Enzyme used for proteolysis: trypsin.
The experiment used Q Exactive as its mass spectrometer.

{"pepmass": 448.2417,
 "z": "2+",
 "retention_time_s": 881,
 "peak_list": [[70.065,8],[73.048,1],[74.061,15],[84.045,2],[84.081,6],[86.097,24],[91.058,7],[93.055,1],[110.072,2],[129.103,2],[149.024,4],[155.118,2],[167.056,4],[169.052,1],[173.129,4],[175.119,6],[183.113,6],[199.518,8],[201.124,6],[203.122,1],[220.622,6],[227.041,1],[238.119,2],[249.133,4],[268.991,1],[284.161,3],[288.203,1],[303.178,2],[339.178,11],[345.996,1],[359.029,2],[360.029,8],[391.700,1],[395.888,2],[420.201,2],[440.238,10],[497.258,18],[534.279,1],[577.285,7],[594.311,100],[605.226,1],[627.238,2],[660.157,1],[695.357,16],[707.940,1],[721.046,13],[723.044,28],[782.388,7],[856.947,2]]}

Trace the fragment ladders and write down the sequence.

Converting the precursor at m/z 448.2417 (2+) to neutral mass gives 894.469 Da.

In the y series, reading runs from the C-terminus and begins at water plus a proton (19.018):
y1 175.119: +156.101 = R
y2 303.178: +128.059 = Q
y3 440.238: +137.060 = H
y4 497.258: +57.020 = G
y5 594.311: +97.053 = P
y6 695.357: +101.046 = T
y7 782.388: +87.031 = S
MH+ minus the last y ion: 113.09 = L/I

The peptide in the match is LSTPGHQR, at 894.467 Da by calculation. The steps do not tell L from I, so the letters chosen there are not shown by the ladders.

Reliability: 0.99
Fragment matches: 70.07 imm P, 74.06 imm T, 84.05 imm Q-NH3, 86.10 imm L/I, 110.07 imm H, 173.13 a2, 175.12 y1, 183.11 b2-H2O, 201.12 b2, 249.13 y4²⁺, 284.16 b3-H2O, 303.18 y2, 339.18 y6-H2O²⁺, 391.70 y7²⁺, 420.20 internal-PGHQ, 440.24 y3, 497.26 y4, 577.29 y5-NH3, 594.31 y5, 695.36 y6, 782.39 y7